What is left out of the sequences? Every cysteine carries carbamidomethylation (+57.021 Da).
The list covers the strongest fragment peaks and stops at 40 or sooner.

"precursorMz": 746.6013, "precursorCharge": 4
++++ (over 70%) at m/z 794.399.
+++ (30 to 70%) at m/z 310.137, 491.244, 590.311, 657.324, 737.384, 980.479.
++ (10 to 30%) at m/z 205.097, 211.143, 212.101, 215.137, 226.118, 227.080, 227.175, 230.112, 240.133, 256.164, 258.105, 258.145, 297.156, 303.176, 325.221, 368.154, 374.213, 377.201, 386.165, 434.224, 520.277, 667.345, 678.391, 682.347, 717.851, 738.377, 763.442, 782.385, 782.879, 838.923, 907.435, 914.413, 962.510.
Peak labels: [(205.097, "internal GF"), (211.143, "internal PL"), (212.101, "internal TQ-H2O"), (230.112, "internal TQ"), (258.105, "b3-H2O"), (258.145, "y2-H2O"), (310.137, "internal PPD"), (325.221, "internal VKP"), (377.201, "y3"), (386.165, "b4-H2O"), (434.224, "y4"), (491.244, "y5"), (520.277, "internal PPDPL"), (590.311, "y6"), (657.324, "internal PDPLFS"), (667.345, "internal PPDPLF"), (737.384, "y7"), (794.399, "y8"), (980.479, "y9")]
Candidates, best first:
#1 SSTQLDVKPPDPLFSCCAWGFVGGTEK: 90%
PTMs: only the fixed ones
Elemental formula: C132H199N33O42S2
Monoisotopic mass: 2982.3892 Da
Precursor mass error: -4.4 ppm
Share of listed intensity explained: 65%
Bond coverage: 7 of 26
Protein: Uncharacterized protein (NITMOv2_4476, A0A0K2GIT2)
Order not shown by the fragments: S1-A18, T25-K27

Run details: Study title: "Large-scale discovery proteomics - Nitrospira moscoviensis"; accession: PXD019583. Organism: Nitrospira moscoviensis. Sample conditions: run type: fraction series; strain: M-1; genome: NZ_CP011801.1; material: cells; medium: NOB mineral salts medium with nitrite; setting: membrane bioreactor, steady state; extract: soluble protein fraction, high pH reversed-phase fractionated; fraction: high pH fraction 6. Protein cleavage by trypsin. Instrument: Q Exactive.